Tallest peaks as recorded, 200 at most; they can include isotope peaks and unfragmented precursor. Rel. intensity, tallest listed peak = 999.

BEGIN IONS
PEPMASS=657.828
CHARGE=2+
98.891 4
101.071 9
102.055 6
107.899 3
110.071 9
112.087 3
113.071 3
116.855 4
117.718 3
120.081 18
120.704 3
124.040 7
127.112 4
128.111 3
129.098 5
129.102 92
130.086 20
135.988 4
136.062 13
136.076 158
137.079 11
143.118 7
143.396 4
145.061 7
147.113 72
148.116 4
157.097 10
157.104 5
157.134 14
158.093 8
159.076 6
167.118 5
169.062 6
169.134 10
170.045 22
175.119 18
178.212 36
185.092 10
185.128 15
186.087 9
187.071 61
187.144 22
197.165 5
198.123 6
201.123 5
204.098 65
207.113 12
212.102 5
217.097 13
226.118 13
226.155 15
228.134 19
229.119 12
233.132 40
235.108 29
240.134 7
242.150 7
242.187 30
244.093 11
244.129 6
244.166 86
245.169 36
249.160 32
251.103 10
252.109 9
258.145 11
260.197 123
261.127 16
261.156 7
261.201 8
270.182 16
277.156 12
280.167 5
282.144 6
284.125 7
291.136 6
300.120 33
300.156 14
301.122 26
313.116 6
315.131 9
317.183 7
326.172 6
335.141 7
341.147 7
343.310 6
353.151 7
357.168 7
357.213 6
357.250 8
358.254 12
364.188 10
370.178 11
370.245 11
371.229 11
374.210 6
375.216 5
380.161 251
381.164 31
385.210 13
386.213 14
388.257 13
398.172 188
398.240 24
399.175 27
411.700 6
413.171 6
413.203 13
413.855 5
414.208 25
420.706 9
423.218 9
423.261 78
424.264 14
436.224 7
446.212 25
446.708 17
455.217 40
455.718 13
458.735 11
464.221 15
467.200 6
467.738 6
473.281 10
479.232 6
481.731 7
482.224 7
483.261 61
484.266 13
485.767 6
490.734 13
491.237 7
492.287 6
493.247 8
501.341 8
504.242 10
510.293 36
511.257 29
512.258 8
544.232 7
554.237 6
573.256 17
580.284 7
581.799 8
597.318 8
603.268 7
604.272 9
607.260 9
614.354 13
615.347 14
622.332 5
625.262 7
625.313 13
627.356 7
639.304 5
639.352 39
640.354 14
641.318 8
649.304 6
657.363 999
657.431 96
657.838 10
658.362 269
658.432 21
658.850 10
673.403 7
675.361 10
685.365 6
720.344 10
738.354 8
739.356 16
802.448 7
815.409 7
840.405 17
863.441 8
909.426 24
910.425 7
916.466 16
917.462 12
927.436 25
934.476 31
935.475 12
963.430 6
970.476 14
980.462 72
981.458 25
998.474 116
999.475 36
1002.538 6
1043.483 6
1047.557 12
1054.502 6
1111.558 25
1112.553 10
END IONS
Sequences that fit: {"M[+15.9949]IINHNTSAINA": "99%"}
Mods: oxidation on M1
Formula: C54H91N17O19S
Monoisotopic mass: 1313.6398 Da
Bonds covered: 9 of 11
Assignments: 998.47 b9+, 980.46 b9-H2O+, 204.10 y2+, 187.07 y2-NH3+, 455.22 b8-H2O++, 233.13 a2+, 999.48 b9+ isotope, 934.48 b9-CH4SO+, 1111.56 b10+, 981.46 b9-H2O+ isotope, 414.21 y8++, 927.44 b8+, 909.43 b8-H2O+, 840.41 b7+, 261.13 b2+, 739.36 b6+, 464.22 b8++, 970.48 a9+, 300.16 y3-NH3+, 625.31 b5+, 455.72 b8-H2O++ isotope, 490.73 b9-H2O++, 935.48 b9-CH4SO+ isotope, 1047.56 b10-CH4SO+, 370.18 b6++, 675.36 b6-CH4SO+, 1112.55 b10+ isotope, 110.07 imm. H, 186.09 y2-H2O+, 420.71 b7++, 597.32 a5+, 863.44 b8-CH4SO+, 317.18 y3+, 910.43 b8-H2O+ isotope, 335.14 int HNT-H2O, 491.24 b9-H2O++ isotope, 353.15 int HNT, 479.23 int INHN, 411.70 b7-H2O++, 374.21 b3+, 467.20 int NHNT

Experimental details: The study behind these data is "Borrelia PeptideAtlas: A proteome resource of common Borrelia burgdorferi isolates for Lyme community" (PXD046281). Material from Borreliella burgdorferi was analysed. Conditions of this sample: run type: fraction series; strain: B31-5A4; extract: total proteome, high pH reversed-phase fractionation; fraction: fraction 4.